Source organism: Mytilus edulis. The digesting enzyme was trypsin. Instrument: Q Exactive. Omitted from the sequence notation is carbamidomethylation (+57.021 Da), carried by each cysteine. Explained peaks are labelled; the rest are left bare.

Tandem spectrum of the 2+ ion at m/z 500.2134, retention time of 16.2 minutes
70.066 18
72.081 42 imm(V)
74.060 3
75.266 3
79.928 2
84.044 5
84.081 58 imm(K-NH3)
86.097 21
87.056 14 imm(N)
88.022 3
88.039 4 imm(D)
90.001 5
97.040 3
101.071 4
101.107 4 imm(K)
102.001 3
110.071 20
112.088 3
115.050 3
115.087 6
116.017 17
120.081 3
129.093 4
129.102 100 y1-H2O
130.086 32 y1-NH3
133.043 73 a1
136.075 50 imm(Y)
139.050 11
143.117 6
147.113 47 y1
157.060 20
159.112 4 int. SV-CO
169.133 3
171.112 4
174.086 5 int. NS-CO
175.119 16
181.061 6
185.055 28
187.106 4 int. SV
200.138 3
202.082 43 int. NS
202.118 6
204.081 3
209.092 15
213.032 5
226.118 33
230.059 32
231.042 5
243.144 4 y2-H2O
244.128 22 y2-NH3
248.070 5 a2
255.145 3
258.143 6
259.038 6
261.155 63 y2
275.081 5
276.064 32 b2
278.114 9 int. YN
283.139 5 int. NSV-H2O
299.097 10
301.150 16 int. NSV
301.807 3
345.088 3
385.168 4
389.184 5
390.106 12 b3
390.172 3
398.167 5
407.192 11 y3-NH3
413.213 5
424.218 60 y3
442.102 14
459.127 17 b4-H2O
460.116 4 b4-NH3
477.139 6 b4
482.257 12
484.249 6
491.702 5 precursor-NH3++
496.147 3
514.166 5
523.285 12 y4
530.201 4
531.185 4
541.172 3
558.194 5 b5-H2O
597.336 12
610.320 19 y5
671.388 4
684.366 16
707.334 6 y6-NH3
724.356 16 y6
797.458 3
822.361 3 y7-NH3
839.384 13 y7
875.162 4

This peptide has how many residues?
Number of residues: 8.

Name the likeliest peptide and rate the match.
CDNSVYNK (almost certain, 99%)

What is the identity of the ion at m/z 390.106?
m/z 390.106 is due to b3, that is, the first 3 residues (CDN), charge 1+.

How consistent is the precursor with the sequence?
Against the calculated m/z of 500.2136, the error is -0.5 ppm.